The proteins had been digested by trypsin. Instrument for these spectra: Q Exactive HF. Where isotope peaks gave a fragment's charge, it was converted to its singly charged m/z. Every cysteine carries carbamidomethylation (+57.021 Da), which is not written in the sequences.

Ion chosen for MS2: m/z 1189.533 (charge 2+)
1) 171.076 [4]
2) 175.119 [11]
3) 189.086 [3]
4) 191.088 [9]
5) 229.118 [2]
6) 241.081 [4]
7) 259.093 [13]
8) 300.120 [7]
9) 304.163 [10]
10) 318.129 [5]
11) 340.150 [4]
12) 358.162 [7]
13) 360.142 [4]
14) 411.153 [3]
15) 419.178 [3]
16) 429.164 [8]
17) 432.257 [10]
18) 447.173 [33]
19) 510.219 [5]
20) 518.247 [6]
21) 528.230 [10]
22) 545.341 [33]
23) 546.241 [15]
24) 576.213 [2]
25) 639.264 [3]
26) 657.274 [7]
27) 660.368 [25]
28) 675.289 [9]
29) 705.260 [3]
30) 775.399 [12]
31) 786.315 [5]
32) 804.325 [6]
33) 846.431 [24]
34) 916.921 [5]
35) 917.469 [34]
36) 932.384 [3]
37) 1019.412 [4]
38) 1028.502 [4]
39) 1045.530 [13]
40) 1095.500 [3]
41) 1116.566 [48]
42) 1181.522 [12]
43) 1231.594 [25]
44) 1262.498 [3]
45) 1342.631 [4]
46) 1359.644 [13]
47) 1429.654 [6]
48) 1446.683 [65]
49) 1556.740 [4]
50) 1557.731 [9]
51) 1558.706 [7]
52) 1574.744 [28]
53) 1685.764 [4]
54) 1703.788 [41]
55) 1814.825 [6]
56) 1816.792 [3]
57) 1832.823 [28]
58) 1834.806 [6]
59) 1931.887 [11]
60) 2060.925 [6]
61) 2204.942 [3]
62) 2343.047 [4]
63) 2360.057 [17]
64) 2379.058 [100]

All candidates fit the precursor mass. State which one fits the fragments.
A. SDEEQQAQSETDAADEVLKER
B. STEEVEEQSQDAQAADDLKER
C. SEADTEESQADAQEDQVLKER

Chosen: B (STEEVEEQSQDAQAADDLKER). Matched b and y ions by option: 4 for A, 29 for B and 4 for C.

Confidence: 99%
Matched peaks: 1446.68 is y13; 1116.57 is y10; 1703.79 is y15; 917.47 is y8; 447.17 is b4; 545.34 is y4; 1574.74 is y14; 1832.82 is y16; 660.37 is y5; 1231.59 is y11; 846.43 is y7; 546.24 is b5; 1045.53 is y9; 259.09 is internal EE; 1359.64 is y12; 775.40 is y6; 175.12 is y1; 1931.89 is y17; 528.23 is b5-H2O; 432.26 is y3; 304.16 is y2; 1557.73 is y14-NH3; 675.29 is b6; 429.16 is b4-H2O; 657.27 is b6-H2O; 358.16 is internal EEV; 300.12 is b3-H2O; 518.25 is a5; 2060.93 is y18; 1814.83 is y16-H2O; 1429.65 is y13-NH3; 804.33 is b7; 786.32 is b7-H2O; 318.13 is b3; 916.92 is y16++; 1685.76 is y15-H2O; 340.15 is internal EEV-H2O; 1342.63 is y12-NH3; 1028.50 is y9-NH3; 241.08 is internal EE-H2O; 360.14 is internal TEE; 1556.74 is y14-H2O; 1019.41 is b9; 171.08 is b2-H2O; 189.09 is b2; 419.18 is a4; 932.38 is b8; 1262.50 is b11; 1095.50 is y19++; 229.12 is internal EV